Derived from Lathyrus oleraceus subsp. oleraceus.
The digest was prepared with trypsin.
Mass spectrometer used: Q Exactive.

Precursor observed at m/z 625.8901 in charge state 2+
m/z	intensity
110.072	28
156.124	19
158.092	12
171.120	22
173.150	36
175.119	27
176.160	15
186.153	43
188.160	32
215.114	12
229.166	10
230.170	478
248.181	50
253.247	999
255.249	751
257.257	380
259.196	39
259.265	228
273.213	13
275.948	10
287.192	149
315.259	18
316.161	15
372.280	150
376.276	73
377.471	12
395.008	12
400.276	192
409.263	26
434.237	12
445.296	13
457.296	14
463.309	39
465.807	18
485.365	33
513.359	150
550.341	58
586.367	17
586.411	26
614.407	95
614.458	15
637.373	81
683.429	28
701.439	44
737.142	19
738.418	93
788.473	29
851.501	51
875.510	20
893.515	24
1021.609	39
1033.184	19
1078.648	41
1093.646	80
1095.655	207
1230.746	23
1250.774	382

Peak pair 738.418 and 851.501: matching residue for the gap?
Peak-to-peak difference 113.083; matches leucine or isoleucine (L/I), residue mass 113.084.

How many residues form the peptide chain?
8 residues in total.

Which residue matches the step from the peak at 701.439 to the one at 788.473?
gap=87.034; residue=serine (S); residue mass=87.032

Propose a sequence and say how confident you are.
1. [TMT6plex]-GLLTSSSK[TMT6plex] [99%]

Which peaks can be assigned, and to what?
cleaved tag 230.170
a1 259.196
b1 287.192
a2 372.280
y1 376.276
b2 400.276
y2-H2O 445.296
y2 463.309
a3 485.365
b3 513.359
y3 550.341
a4 586.411
b4 614.407
y4 637.373
b5-H2O 683.429
b5 701.439
y5 738.418
b6 788.473
y6 851.501
b7 875.510
precursor 1250.774

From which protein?
EXPERA domain-containing protein (KIW84_075378, A0A9D4VTJ6, Pisum sativum), residues 192 to 199.

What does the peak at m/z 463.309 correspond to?
It is y2 at m/z 463.309: the last 2 residues (SK), charge 1+.

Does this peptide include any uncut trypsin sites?
No missed cleavages.

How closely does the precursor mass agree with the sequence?
We calculate m/z 625.8896, so the error is +0.7 ppm.